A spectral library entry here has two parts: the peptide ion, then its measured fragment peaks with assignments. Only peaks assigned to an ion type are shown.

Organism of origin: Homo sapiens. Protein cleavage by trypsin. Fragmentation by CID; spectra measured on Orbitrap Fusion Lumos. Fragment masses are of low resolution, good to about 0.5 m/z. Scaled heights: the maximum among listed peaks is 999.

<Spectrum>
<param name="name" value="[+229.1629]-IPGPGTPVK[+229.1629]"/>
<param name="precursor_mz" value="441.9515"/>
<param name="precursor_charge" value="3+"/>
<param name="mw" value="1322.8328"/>
<mass_to_charge>286.8 343.3 367.8 376.7 405.3 416.3 436.1 465.9 475.3 497.4 572.5 651.5 752.5 753.5</mass_to_charge>
<h>315 17 78 148 21 117 999 23 81 38 130 13 149 16</h>
<ion>"y3 2+" "b1" "b6-H2O 2+" "b6 2+" "y6-H2O 2+" "b7-H2O 2+" "precursor-H2O 3+" "b8-H2O 2+" "y2" "b3" "y3" "b5" "b6" "b6 iso1"</ion>
</Spectrum>
Posterior probability: 0.99

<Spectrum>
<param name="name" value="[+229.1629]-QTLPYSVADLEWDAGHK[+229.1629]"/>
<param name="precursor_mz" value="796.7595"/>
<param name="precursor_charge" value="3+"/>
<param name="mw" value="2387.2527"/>
<mass_to_charge>321.2 358.3 376.4 378.7 459.4 471.9 513.4 536.5 544.4 545.5 554.5 570.5 572.5 592.9 641.5 650.4 756.6 778.8 817.1 832.6 900.3 909.1 919.6 942.6 1000.7 1007.2 1016.2 1018.7 1053.6 1071.6 1089.7 1184.7 1204.8 1299.8 1317.8 1370.8 1446.9 1748.0 1876.0</mass_to_charge>
<h>162 103 518 86 127 329 381 118 99 123 93 673 999 263 617 99 666 80 90 291 82 277 274 719 105 392 209 289 110 454 279 97 519 142 222 84 414 152 112</h>
<ion>"y4 2+" "b1" "y1" "y5 2+" "b2" "y6 2+" "y2" "y7 2+ or b8-H2O 2+" "a3" "b8 2+" "b3-H2O" "y3" "b3" "y8 2+" "y4" "y9 2+" "y5" "y12 2+" "b12 2+" "b5" "y14-H2O 2+" "y14 2+" "b6" "y6" "b7-H2O" "b16 2+" "y16 2+" "b7" "y7-H2O" "y7" "b8" "y8" "b9" "y9" "b10" "y10" "b11" "b13" "b15"</ion>
</Spectrum>
Posterior probability: 0.99

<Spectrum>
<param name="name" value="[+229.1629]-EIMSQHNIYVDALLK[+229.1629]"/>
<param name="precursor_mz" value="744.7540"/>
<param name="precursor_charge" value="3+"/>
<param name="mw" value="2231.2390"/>
<mass_to_charge>376.3 377.3 478.5 489.4 490.4 535.6 592.1 602.5 673.7 708.1 723.3 780.4 788.6 789.6 816.4 818.5 819.4 872.4 887.7 955.5 1050.8 1163.8</mass_to_charge>
<h>300 57 91 549 171 568 817 216 754 51 571 134 323 196 999 81 33 177 138 31 221 42</h>
<ion>"y1" "y1 iso1" "b6 2+" "y2" "y2 iso1" "b7 2+" "b8 2+" "y3" "y4 or b9 2+" "y10 2+" "b10 2+" "b11 2+" "y5" "y5 iso1" "b12 2+" "b5" "b5 iso1" "b13 2+" "y6" "b6" "y7" "y8"</ion>
</Spectrum>
Posterior probability: 0.99

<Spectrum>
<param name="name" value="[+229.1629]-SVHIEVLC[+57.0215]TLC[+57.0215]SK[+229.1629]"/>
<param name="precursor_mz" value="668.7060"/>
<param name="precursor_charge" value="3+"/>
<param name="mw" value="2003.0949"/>
<mass_to_charge>376.3 377.3 398.5 448.0 463.3 464.3 499.6 504.6 553.4 584.7 623.4 624.4 635.1 691.4 726.5 736.5 737.5 795.6 815.4 837.5 838.5 894.5 997.6 1007.6 1110.7</mass_to_charge>
<h>378 67 232 846 563 148 102 615 80 567 999 452 394 92 132 284 165 45 392 239 152 73 188 85 50</h>
<ion>"y1" "y1 iso1" "b5 2+" "b6 2+" "y2" "y2 iso1" "y6 2+" "b7 2+" "b3" "b8 2+" "y3" "y3 iso1" "b9 2+" "b10 2+" "y10 2+" "y4" "y4 iso1" "b5" "b12 2+" "y5" "y5 iso1" "b6" "y6" "b7" "y7"</ion>
</Spectrum>
Posterior probability: 0.99

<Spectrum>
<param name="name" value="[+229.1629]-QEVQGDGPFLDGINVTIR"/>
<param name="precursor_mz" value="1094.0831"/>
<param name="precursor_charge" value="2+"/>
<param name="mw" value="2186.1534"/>
<mass_to_charge>358.2 459.3 487.3 586.4 587.2 714.5 715.5 772.6 773.6 870.6 886.5 943.6 944.5 1284.8 1300.9 1301.8 1399.8 1415.8 1416.8 1417.8 1473.9 1584.9 1585.9 1586.8</mass_to_charge>
<h>53 49 142 138 54 145 76 785 455 56 999 74 49 65 56 838 90 379 700 102 90 48 98 86</h>
<ion>"b1" "a2" "b2" "b3" "b3 iso1" "b4" "y6" "y7" "y7 iso1" "y8-NH3" "b6" "b7" "b7 iso1" "y12-NH3" "b10" "y12" "y13-NH3" "b11" "y13" "y13 iso1" "y14" "y15-NH3" "b13" "b13 iso1"</ion>
</Spectrum>
Posterior probability: 0.99

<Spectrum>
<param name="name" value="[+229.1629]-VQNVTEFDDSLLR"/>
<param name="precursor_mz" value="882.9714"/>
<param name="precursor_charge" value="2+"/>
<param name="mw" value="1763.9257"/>
<mass_to_charge>301.3 329.2 457.3 470.4 488.3 489.2 543.3 571.4 586.4 603.4 642.4 670.5 701.4 710.0 718.4 753.5 771.5 847.5 865.5 874.2 900.6 994.5 1047.6 1077.5 1095.7 1145.7 1162.7 1194.7 1260.7 1277.7 1278.7 1291.7 1308.7 1346.8 1364.7 1418.8 1419.8 1436.8 1459.8 1477.8 1590.9</mass_to_charge>
<h>63 107 115 27 766 29 48 233 24 638 116 282 29 29 54 27 128 48 270 333 246 88 105 25 329 26 764 133 42 999 51 45 198 62 97 36 165 268 30 97 165</h>
<ion>"a1" "b1" "b2" "y4-H2O" "y4" "y4 iso1" "a3" "b3" "y5-NH3" "y5" "a4" "b4" "y6-NH3" "y12-H2O 2+" "y6" "b5-H2O" "b5" "y7-H2O" "y7" "precursor-H2O 2+" "b6" "y8" "b7" "y9-H2O" "y9" "b8-NH3" "b8" "y10" "b9-NH3" "b9" "b9 iso1" "y11-NH3" "y11" "b10-H2O" "b10" "y12-H2O" "y12-NH3" "y12" "b11-H2O" "b11" "b12"</ion>
</Spectrum>
Posterior probability: 0.99